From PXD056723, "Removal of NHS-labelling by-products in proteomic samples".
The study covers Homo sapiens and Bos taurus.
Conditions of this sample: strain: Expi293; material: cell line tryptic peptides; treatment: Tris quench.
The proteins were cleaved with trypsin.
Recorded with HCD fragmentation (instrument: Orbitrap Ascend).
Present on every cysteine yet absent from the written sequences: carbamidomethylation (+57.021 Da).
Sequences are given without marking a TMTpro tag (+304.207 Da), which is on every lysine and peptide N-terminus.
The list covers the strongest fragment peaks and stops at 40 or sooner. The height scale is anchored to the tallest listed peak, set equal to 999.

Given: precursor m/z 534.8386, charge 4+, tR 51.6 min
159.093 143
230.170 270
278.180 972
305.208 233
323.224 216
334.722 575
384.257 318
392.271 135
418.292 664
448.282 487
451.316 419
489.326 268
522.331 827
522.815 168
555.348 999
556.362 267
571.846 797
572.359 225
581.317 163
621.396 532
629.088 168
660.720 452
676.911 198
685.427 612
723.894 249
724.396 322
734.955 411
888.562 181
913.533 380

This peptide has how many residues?
The peptide is 10 residues long.

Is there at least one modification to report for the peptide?
No reportable modification.

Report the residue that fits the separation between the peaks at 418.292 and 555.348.
The separation is 137.056, consistent with histidine (H) at residue mass 137.059.

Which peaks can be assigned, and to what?
b_2(2+) (278.18), b_3(2+) (334.72), b_4(2+) (384.26), b_1 (418.29), b_5(2+) (448.28), y_1 (451.32), y_3(2+) (522.33), b_2 (555.35), y_5(2+) (621.40), y_6-17(2+) (676.91), y_6(2+) (685.43), y_7(2+) (734.96)

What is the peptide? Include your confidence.
LHIVQVVCKK
Match confidence: high

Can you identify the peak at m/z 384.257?
Peak at m/z 384.257, assigned b_4(2+): the first 4 residues (LHIV), charge 2+.